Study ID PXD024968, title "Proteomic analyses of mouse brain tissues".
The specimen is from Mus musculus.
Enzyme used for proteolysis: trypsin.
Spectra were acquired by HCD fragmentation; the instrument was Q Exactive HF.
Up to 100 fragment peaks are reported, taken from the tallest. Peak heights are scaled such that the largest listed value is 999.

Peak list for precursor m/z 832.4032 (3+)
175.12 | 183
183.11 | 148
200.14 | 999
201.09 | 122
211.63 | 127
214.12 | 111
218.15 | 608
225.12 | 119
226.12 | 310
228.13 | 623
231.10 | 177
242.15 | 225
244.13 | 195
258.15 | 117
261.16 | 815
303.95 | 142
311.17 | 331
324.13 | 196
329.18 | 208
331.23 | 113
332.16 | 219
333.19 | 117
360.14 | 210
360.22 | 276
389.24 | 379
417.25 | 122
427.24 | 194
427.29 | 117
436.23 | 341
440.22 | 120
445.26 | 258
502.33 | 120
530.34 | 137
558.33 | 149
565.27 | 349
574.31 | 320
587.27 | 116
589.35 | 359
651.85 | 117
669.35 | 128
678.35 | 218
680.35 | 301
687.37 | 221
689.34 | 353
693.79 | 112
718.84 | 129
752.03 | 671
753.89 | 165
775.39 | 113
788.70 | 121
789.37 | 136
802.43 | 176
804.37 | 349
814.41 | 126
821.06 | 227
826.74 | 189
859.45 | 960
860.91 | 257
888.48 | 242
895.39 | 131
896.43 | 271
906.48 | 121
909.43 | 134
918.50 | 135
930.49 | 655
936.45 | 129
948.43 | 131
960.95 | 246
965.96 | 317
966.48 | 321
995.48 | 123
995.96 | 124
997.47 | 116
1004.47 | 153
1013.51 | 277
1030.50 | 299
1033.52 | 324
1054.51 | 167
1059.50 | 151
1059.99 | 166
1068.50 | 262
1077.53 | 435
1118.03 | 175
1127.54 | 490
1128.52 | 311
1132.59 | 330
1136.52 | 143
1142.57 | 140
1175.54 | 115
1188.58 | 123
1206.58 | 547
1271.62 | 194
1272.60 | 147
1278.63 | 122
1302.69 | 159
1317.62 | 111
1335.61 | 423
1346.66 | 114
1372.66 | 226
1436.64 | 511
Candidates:
1. IQH[+57.0215]ELEEAEERADIAESQVNK (45%)
2. LQH[+57.0215]ELEEAEERADIAESQVNK (45%)
Leucine and isoleucine cannot be told apart here.
Measured neutral mass: 2494.188 Da
Annotated peaks for the leading candidate: 225.12 [b2-NH3], 242.15 [b2], 244.13 [y2-NH3], 261.16 [y2], 360.22 [y3], 436.23 [b3], 565.27 [b4], 678.35 [b5], 680.35 [y12^2], 752.03 [y19^3], 775.39 [y7], 789.37 [b6-H2O], 804.37 [b13^2], 826.74 [prec-NH3^3], 860.91 [b14^2], 888.48 [y8], 896.43 [b15^2], 909.43 [y16^2], 936.45 [b7], 960.95 [b16^2], 965.96 [y17^2], 995.48 [b17-H2O^2], 995.96 [b17-NH3^2], 1004.47 [b17^2], 1030.50 [y18^2], 1059.50 [b18-H2O^2], 1059.99 [b18-NH3^2], 1068.50 [b18^2], 1118.03 [b19^2], 1127.54 [y19^2], 1136.52 [b9]